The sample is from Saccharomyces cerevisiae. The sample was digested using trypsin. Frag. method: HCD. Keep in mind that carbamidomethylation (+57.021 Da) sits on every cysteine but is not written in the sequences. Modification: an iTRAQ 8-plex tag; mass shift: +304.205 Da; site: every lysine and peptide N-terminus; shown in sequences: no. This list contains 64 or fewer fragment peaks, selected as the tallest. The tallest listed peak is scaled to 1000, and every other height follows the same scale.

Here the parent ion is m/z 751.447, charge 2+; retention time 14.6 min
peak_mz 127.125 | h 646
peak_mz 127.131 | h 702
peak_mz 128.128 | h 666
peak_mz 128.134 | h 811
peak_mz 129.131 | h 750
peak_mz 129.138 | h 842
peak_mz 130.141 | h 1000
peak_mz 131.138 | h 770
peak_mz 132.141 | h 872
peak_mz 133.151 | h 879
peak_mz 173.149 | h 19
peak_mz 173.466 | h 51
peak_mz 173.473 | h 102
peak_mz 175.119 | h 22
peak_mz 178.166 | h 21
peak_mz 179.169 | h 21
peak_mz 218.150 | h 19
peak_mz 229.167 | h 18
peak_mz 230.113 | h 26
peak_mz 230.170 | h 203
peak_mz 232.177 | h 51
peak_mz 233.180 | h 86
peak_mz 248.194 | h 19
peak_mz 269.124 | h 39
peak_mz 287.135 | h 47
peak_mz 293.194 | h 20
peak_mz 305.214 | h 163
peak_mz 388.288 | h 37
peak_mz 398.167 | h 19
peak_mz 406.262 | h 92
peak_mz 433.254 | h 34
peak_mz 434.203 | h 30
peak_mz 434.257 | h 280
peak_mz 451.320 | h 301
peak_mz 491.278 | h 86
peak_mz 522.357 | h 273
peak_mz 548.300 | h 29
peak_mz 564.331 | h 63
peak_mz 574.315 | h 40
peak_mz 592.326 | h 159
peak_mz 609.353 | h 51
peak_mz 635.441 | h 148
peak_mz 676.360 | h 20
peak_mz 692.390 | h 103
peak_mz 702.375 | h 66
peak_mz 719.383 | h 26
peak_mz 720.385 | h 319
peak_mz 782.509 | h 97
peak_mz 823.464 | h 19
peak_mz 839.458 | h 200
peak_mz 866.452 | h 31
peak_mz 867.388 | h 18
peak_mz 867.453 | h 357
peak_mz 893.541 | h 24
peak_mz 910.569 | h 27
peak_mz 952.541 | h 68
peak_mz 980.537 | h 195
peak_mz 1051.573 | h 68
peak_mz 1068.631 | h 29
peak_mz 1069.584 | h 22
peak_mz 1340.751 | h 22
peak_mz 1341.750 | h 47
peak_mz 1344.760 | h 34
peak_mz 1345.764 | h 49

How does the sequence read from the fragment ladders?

Precursor at m/z 751.447 and 2+, hence neutral mass 1500.879 Da.

y ions in order from the C-terminus, measured from water plus a proton (19.018):
y1 451.320: +432.302 = K(+304.21)
y2 522.357: +71.037 = A
y3 635.441: +113.084 = L/I
y4 782.509: +147.068 = F
y5 910.569: +128.060 = Q
y7 1068.631: +158.062 = a gap that could be A + S, or G + T
Whole peptide (MH+) minus the last y ion: 433.26 = E with the terminal +304.21

From the N-terminus, the b series, with one proton (1.007) as its origin:
b1 434.257: +433.250 = E with the terminal +304.21
b2 491.278: +57.021 = G
b3 592.326: +101.048 = T
b4 720.385: +128.059 = Q
b5 867.453: +147.068 = F
b6 980.537: +113.084 = L/I
b7 1051.573: +71.036 = A
From the final b ion to the full peptide (MH+, water subtracted): 432.30 = K(+304.21)

Peptide: EGTQFLAK | calculated mass: 1500.876 Da. These steps cannot tell L from I.

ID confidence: almost certain, 99%
Peak labels: 269.124 = int GTQ-H2O, 287.135 = int GTQ, 305.214 = whole tag, 406.262 = a1, 434.203 = int GTQF, 434.257 = b1, 451.320 = y1, 491.278 = b2, 522.357 = y2, 564.331 = a3, 574.315 = b3-H2O, 592.326 = b3, 635.441 = y3, 692.390 = a4, 702.375 = b4-H2O, 720.385 = b4, 782.509 = y4, 839.458 = a5, 867.453 = b5, 893.541 = y5-NH3, 910.569 = y5, 952.541 = a6, 980.537 = b6, 1051.573 = b7, 1068.631 = y7